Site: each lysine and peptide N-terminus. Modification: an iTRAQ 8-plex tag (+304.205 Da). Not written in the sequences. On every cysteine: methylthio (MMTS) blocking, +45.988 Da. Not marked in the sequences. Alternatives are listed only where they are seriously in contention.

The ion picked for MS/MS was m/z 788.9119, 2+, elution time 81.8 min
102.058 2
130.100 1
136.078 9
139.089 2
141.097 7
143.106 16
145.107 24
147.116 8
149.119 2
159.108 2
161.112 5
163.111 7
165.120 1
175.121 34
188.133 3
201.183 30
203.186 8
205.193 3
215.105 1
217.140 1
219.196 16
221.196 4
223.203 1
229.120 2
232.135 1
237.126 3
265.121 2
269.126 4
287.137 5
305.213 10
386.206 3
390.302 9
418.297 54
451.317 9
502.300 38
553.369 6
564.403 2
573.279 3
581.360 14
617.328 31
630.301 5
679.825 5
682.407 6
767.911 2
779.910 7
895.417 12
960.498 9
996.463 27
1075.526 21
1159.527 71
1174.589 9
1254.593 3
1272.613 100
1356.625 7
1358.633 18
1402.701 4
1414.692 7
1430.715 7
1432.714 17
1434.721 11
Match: LYTYDDVVER
Match confidence: high
Next best: none
Mass error: +0.3 ppm
Share of listed intensity explained: 52%
Bond coverage: 7 of 9
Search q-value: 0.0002
Order not shown by the fragments: Y4-D5, V8-E9
Fragment ions: Y immonium at 136.078; y1 at 175.121; int DV at 215.105; int VE at 229.120; y2-NH3 at 287.137; intact tag at 305.213; y3-NH3 at 386.206; a1 at 390.302; b1 at 418.297; y4 at 502.300; a2 at 553.369; b2 at 581.360; y5 at 617.328; b3 at 682.407; parent-H2O^2+ at 779.910; y7 at 895.417; b5 at 960.498; y8 at 996.463; b6 at 1075.526; y9 at 1159.527; b7 at 1174.589; b9 at 1402.701

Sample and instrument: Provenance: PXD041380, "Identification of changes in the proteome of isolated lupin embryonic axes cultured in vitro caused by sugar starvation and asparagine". The study's record names Lupinus albus and Lupinus mutabilis. Proteins were digested with trypsin. Note that the instrument was Q Exactive.